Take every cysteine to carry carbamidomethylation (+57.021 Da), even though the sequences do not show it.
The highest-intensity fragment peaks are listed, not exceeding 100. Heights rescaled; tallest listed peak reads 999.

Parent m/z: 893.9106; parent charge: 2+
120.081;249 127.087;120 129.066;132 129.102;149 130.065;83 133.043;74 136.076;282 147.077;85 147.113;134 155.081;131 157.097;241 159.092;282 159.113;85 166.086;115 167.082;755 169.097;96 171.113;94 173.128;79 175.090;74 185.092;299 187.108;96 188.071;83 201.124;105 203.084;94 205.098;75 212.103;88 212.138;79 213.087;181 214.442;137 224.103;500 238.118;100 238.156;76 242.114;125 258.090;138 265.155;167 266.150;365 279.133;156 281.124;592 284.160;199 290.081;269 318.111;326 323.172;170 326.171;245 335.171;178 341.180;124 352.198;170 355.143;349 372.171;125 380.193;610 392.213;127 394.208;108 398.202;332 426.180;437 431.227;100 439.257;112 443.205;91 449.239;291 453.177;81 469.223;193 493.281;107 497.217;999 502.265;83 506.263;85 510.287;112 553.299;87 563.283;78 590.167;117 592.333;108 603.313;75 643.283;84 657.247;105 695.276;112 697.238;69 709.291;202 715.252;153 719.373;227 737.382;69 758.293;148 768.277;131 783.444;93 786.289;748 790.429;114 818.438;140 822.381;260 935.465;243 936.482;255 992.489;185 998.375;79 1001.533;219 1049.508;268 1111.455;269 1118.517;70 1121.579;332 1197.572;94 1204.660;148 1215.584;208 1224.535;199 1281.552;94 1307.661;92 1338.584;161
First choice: ECPPCAAPDLLGGPSVF
P(correct): 99%
Close rivals: -
Mods: only the fixed ones | Calculated mass: 1785.8066 Da | Precursor mass error: +0.0 ppm | Matched intensity: 20% | Bonds covered: 10 of 16 | Termini: one end was not made by the enzyme
Assigned peaks: 120.081 Imm-F, 133.043 Imm-C(cam), 166.086 y(1)+, 265.155 y(2)+, 290.081 b(2)+, 431.227 y(4)-H2O+, 449.239 y(4)+, 506.263 y(5)+, 563.283 y(6)+, 697.238 b(6)-H2O+, 715.252 b(6)+, 758.293 a(7)+, 768.277 b(7)-H2O+, 786.289 b(7)+, 998.375 b(9)+, 1001.533 y(10)+, 1111.455 b(10)+, 1224.535 b(11)+, 1281.552 b(12)+, 1338.584 b(13)+

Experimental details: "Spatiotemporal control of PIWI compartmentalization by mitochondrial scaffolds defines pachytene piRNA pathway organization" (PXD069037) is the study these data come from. The sample was sourced from Mus musculus. The sample: material: testis; genotype: wild type; time: adult; extract: immunoprecipitate. Protease used: trypsin. Data were collected on Q Exactive. Charge deconvolution was applied to those fragments whose charge was readable.